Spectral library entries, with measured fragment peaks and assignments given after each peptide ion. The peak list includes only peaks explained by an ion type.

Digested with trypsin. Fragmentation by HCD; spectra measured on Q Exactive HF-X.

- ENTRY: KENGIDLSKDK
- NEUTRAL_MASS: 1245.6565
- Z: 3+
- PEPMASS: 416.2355
	129.1043 = 100 [y(1)-H2O]
	130.0886 = 15 [y(1)-NH3]
	147.1150 = 26 [y(1)]
	258.1481 = 15 [b(2)]
	262.1428 = 16 [y(2)]
	295.6837 = 17 [y(5) 2+]
	477.2732 = 42 [y(4)]
	486.7611 = 55 [y(9)-NH3 2+]
	590.3626 = 16 [y(5)]
	705.3903 = 27 [y(6)]
Match confidence: 0.90

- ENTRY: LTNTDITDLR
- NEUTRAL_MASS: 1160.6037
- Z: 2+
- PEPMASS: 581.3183
	175.1217 = 23 [y(1)]
	187.1471 = 67 [a(2)]
	197.1313 = 16 [b(2)-H2O]
	215.1423 = 42 [b(2)]
	216.1015 = 32 [internal TN]
	288.2074 = 100 [y(2)]
	504.2853 = 40 [y(4)]
	617.3710 = 49 [y(5)]
	732.3989 = 55 [y(6)]
	833.4476 = 50 [y(7)]
	930.4682 = 20 [y(8)-NH3]
	947.4933 = 85 [y(8)]
	1048.5464 = 25 [y(9)]
Match confidence: 0.99

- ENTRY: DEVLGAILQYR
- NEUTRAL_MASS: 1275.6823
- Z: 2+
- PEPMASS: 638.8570
	175.1217 = 7 [y(1)]
	185.1312 = 5 [internal AI]
	185.1675 = 18 [internal VL-CO]
	201.1261 = 4 [internal EV-CO]
	213.1629 = 10 [internal VL]
	217.0850 = 21 [a(2)]
	229.1216 = 4 [internal EV]
	242.1532 = 5 [internal LQ]
	245.0803 = 100 [b(2)]
	316.1550 = 5 [a(3)]
	338.1865 = 6 [y(2)]
	342.2075 = 4 [internal EVL]
	344.1500 = 44 [b(3)]
	355.2406 = 3 [internal ILQ]
	457.2351 = 3 [b(4)]
	466.2458 = 9 [y(3)]
	579.3332 = 20 [y(4)]
	585.2963 = 5 [b(6)]
	692.4192 = 16 [y(5)]
	763.4570 = 13 [y(6)]
	820.4791 = 81 [y(7)]
	933.5649 = 46 [y(8)]
	1032.6355 = 6 [y(9)]
Match confidence: 0.99

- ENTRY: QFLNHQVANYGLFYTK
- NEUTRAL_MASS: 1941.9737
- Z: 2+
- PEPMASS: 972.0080
	110.0731 = 8 [immonium H]
	120.0827 = 18 [immonium F]
	129.1042 = 11 [y(1)-H2O]
	136.0777 = 15 [immonium Y]
	147.1149 = 15 [y(1)]
	230.1538 = 7 [y(2)-H2O]
	248.1646 = 32 [y(2)]
	276.1382 = 12 [b(2)]
	389.2234 = 9 [b(3)]
	411.2297 = 36 [y(3)]
	558.3000 = 26 [y(4)]
	623.3026 = 13 [b(5)-NH3]
	627.8131 = 7 [b(11)-H2O 2+]
	628.3084 = 10 [b(11)-NH3 2+]
	636.8184 = 13 [b(11) 2+]
	640.3287 = 12 [b(5)]
	720.8777 = 12 [y(12) 2+]
	728.4086 = 13 [y(6)]
	751.3636 = 17 [b(6)-NH3]
	768.3895 = 9 [b(6)]
	777.9006 = 6 [y(13) 2+]
	867.4579 = 7 [b(7)]
	891.4716 = 9 [y(7)]
	921.4728 = 7 [b(8)-NH3]
	963.0060 = 40 [precursor-H2O 2+]
	963.4977 = 100 [precursor-NH3 2+]
	1005.5175 = 9 [y(8)]
	1035.5160 = 6 [b(9)-NH3]
	1076.5560 = 24 [y(9)]
	1175.6262 = 19 [y(10)]
	1255.6025 = 8 [b(11)-NH3]
	1303.6869 = 15 [y(11)]
	1368.6904 = 10 [b(12)-NH3]
	1440.7450 = 9 [y(12)]
	1515.7590 = 7 [b(13)-NH3]
Match confidence: 0.99